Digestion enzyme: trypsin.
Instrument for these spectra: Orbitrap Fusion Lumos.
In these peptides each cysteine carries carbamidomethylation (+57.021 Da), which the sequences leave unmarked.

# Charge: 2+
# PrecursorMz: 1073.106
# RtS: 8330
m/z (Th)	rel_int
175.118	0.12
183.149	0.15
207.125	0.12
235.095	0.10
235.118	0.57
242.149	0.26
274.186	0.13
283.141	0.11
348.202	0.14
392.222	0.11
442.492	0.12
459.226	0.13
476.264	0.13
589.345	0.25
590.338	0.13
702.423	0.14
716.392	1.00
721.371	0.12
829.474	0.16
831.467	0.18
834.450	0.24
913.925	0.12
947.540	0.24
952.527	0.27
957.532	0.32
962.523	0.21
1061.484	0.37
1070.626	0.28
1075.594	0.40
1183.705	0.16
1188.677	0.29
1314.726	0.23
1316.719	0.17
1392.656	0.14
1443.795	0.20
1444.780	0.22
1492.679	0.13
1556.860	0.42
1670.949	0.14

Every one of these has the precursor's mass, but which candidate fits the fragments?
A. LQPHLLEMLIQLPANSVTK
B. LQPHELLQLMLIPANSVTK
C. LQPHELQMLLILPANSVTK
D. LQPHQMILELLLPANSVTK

Candidate A: LQPHLLEMLIQLPANSVTK. Per candidate, the matched b and y ions number 18 for A, 8 for B, 6 for C and 6 for D.

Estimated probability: 0.99
Assigned peaks:
716.392: y7
829.474: y8
957.532: y9
1070.626: y10
1183.705: y11
1314.726: y12
1443.795: y13
1556.860: y14
952.527: y17++
242.149: b2
476.264: b4
589.345: b5
702.423: b6
831.467: b7
962.523: b8
1075.594: b9
1188.677: b10
1316.719: b11
459.226: b4-NH3
207.125: int(PH-CO)
235.118: int(PH)
283.141: int(PAN)
348.202: int(PHL)
721.371: int(PHLLEM)